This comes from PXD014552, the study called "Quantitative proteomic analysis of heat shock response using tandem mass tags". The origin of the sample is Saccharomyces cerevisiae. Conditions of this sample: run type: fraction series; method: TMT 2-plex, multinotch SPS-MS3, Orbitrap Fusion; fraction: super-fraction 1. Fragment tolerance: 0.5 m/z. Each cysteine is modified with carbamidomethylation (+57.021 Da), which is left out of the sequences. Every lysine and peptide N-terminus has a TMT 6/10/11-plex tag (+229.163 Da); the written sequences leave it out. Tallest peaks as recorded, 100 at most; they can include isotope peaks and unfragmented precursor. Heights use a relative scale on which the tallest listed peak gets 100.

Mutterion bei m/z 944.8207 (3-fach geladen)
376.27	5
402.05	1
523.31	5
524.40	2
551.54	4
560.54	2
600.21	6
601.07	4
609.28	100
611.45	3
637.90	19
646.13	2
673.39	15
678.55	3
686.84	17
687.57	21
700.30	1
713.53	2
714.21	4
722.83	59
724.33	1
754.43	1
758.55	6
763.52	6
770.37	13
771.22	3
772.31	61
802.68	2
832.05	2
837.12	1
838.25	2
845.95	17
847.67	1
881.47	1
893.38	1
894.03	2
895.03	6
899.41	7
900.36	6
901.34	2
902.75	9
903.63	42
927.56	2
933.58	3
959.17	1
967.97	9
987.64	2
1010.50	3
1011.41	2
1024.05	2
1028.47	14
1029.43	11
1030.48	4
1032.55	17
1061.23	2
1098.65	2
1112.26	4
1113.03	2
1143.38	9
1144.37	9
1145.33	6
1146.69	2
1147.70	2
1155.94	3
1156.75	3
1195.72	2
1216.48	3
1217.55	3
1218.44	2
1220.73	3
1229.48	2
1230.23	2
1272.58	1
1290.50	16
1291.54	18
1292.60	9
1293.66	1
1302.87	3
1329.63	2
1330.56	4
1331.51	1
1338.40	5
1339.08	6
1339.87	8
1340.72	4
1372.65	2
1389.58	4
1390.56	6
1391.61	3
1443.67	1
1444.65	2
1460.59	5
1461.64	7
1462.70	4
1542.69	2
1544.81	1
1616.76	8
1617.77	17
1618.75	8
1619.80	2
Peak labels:
376.27 y(1) +K
523.31 y(2) +F
770.37 y(4) +CS
899.41 y(5) +E
1028.47 y(6) +E
1143.38 y(7) +D
1290.50 y(8) +F
1389.58 y(9) +V
1460.59 y(10) +A
1616.76 y(12) +GV
609.28 b(7)²⁺
722.83 b(10)²⁺ +GVA
772.31 b(11)²⁺ +V
845.95 b(12)²⁺ +F
902.75 b(13)²⁺ +D
967.97 b(14)²⁺ +E
1112.26 b(16)²⁺ +EC
1010.50 y(6)-H2O
524.40 y(2) 13C
771.22 y(4) 13C
1029.43 y(6) 13C
Putative peptide: SQKANNDGVAVFDEECSFK 0.99
Elemental formula: C114[13C]12H197N28[15N]3O40S
Calculated monoisotopic mass: 2831.4368 Da
Protein: Tricalbin-3 (TCB3, Q03640)
Protein positions: 1451-1469
Taxon: Saccharomyces cerevisiae
Observed mass: 2831.440 Da
Stretches of unproven order: S1-D7, G8-V9